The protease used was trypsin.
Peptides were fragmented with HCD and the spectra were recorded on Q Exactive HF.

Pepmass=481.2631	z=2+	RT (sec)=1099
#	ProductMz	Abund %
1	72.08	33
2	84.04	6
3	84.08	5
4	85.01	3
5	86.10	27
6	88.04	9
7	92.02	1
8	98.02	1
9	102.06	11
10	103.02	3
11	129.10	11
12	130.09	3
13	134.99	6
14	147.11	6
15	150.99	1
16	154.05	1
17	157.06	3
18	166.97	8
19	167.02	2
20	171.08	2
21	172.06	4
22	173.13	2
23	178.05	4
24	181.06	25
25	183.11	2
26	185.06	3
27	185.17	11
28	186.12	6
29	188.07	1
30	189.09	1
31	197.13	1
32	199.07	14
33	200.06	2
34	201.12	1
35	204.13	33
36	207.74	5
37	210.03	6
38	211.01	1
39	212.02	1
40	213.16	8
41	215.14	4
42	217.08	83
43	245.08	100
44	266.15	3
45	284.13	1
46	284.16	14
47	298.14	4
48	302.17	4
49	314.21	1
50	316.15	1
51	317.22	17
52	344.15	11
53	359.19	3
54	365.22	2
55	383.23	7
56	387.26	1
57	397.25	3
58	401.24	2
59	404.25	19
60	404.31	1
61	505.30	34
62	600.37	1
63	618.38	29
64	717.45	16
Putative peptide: DEVITSLGK - almost certain
Modifications: none
Molecular formula: C41H72N10O16
Calculated monoisotopic mass: 960.5128 Da
Matched intensity: 81%
Bonds covered: 7 of 8
Observed mass: 960.512 Da
Specificity: one end was not made by the enzyme
Matched peaks:
mz,ion
72.08,V immonium
84.04,E-18 immonium
84.08,K-17 immonium
86.10,L/I immonium
88.04,a1
102.06,E immonium
129.10,y1-18
130.09,y1-17
147.11,y1
171.08,internal TS-18
173.13,internal SL-28
183.11,internal SL-18
185.17,internal VI-28
186.12,y2-18
189.09,internal TS
197.13,internal IT-18
201.12,internal SL
204.13,y2
213.16,internal VI
215.14,internal IT
217.08,a2
245.08,b2
284.16,internal ITS-18
302.17,internal ITS
314.21,internal VIT
316.15,a3
317.22,y3
344.15,b3
359.19,internal TSLG
401.24,internal VITS
404.25,y4
505.30,y5
600.37,y6-18
618.38,y6
717.45,y7